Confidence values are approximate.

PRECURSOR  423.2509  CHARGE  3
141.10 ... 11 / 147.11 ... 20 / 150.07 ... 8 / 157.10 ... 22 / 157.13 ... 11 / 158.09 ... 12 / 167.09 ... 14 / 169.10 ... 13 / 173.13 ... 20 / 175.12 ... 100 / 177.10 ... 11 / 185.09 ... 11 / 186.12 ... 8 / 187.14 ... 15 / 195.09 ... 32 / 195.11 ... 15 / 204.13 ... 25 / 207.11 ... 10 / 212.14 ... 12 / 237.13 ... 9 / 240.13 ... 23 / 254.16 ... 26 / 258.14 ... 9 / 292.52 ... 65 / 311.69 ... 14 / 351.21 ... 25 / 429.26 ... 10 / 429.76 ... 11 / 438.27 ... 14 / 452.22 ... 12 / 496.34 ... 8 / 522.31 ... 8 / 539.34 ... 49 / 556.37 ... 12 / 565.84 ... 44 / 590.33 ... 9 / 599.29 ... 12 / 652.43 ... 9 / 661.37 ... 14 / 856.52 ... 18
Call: HGSLGFLPRKR (secure, 99%)
Formula: C57H94N20O13 | Monoisotopic mass: 1266.7309 Da | Precursor mass error: -0.0 ppm | Source protein: Large ribosomal subunit protein uL3 (RPL3, F6UUX5) | Position in protein: 11-21 | Species: Equus caballus | Measured neutral mass: 1266.731 Da
Peak identities: y1 175.12 | y4 556.37 | y10²⁺ 565.84 | b2 195.09 | b5 452.22 | b6 599.29 | y1-NH3 158.09 | y4-NH3 539.34 | y5-NH3 652.43 | y7-NH3 856.52 | a2 167.09 | internal-GSL-H2O 240.13 | internal-PR 254.16 | internal-GSL 258.14

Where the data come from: The specimen is from Equus caballus. The proteins were cleaved with trypsin. Fragmentation was done with HCD.